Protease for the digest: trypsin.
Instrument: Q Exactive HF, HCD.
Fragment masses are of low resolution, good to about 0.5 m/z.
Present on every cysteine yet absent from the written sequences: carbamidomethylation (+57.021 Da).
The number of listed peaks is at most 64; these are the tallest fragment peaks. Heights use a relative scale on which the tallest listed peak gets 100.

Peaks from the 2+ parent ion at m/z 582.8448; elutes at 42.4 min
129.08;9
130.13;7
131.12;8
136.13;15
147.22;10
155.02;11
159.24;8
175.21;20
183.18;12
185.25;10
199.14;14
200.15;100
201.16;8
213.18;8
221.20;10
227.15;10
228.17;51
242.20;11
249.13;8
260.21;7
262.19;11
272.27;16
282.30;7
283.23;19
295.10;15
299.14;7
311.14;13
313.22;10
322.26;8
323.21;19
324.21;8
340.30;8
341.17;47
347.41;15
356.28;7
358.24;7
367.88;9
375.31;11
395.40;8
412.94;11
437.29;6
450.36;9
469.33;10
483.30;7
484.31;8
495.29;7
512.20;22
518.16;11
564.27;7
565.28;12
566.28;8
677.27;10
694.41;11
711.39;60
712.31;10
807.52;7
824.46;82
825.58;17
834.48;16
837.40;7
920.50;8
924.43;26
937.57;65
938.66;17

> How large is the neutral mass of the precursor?
Take the m/z, subtract 1.00728, multiply what remains by 2, and you get 1163.675 Da.

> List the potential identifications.
  NLLLQAHLSR, probability 0.99

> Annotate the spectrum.
y1 = 175.21; a2 = 200.15; b2 = 228.17; y2 = 262.19; a3 = 313.22; b3-H2O = 323.21; b3 = 341.17; y6++ = 356.28; y3-NH3 = 358.24; y3 = 375.31; y7++ = 412.94; b4-NH3 = 437.29; y8++ = 469.33; y4-NH3 = 495.29; y4 = 512.20; b5-H2O = 564.27; y5-H2O or b5-NH3 = 565.28; y6-NH3 = 694.41; y6 = 711.39; y6 13C = 712.31; y7-NH3 = 807.52; y7 = 824.46; y7 13C = 825.58; y8-NH3 = 920.50; y8 = 937.57; y8 13C = 938.66

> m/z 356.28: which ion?
The ion observed at m/z 356.28 is y6++. It represents the last 6 residues (QAHLSR), charge 2+.